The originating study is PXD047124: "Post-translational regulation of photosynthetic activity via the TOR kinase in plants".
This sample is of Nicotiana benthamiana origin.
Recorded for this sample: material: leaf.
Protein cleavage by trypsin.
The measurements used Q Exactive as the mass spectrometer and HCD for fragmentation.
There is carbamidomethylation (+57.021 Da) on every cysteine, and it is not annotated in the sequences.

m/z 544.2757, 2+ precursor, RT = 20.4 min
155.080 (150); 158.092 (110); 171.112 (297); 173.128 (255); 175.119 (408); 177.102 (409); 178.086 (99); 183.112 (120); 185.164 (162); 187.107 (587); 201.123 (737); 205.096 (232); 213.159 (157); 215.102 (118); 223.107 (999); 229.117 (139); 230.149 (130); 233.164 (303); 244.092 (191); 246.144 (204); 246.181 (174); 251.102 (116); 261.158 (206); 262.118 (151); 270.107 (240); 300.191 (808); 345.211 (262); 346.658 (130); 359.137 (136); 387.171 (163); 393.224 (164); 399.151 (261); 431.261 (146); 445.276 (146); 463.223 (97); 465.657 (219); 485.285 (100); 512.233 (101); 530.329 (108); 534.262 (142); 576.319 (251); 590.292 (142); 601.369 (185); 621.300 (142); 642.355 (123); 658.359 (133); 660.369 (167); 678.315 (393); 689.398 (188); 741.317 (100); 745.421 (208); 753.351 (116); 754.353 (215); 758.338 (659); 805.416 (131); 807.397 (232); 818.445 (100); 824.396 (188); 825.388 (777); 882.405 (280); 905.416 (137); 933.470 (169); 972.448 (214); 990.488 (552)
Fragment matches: 246.181 y2, 445.276 y4, 576.319 y5, 689.398 y6, 818.445 y7, 933.470 y8, 990.488 y9, 155.080 b2, 270.107 b3, 399.151 b4, 512.233 b5
Assignment: PGDEIMAQVK (99%)
PTMs: none
Monoisotopic mass: 1086.5379 Da
Precursor error: -1.0 ppm
Intensity explained: 15%
Bonds covered: 7 of 9
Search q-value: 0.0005
Neutral mass: 1086.537 Da
Specificity: one end was not made by the enzyme
Stretches of unproven order: A7-Q8, V9-K10